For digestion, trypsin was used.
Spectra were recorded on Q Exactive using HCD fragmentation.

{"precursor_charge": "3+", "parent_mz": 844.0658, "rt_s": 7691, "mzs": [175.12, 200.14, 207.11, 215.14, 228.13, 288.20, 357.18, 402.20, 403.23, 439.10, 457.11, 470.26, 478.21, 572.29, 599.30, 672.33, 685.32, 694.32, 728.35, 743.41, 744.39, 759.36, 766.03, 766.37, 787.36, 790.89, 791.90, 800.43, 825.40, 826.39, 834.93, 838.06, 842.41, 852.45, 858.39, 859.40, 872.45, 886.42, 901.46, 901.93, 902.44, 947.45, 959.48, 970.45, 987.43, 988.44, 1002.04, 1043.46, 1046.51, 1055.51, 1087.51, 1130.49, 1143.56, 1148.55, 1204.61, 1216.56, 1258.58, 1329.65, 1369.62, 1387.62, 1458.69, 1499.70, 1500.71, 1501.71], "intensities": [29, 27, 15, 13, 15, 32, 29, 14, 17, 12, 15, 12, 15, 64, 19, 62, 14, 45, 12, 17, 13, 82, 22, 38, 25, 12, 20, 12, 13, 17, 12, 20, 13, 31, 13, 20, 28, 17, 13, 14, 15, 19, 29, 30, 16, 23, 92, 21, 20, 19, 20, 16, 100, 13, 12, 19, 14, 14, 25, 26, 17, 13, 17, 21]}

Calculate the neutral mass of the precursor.
2529.176 Da. Working: subtract the proton mass 1.00728 from the m/z, then multiply by 3.

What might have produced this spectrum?
* AYWGLHDEASKEPSSISPGDVER [99%]

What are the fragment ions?
1143.56 y11, 759.36 y7, 572.29 y11(2+), 672.33 y6, 694.32 b12(2+), 766.37 y21(3+)+i, 970.45 y18(2+), 959.48 y9, 175.12 y1, 872.45 y8, 1387.62 b12, 1369.62 b12-H2O, 766.03 y21(3+), 1043.46 b9, 838.06 prec-H2O(3+), 1046.51 y10, 1055.51 y20(2+), 403.23 y3, 886.42 b16(2+), 1130.49 b10, 478.21 b4, 207.11 a2, 685.32 b12-H2O(2+), 1258.58 b11, 901.93 y17(2+), 1148.55 y21(2+), 728.35 b6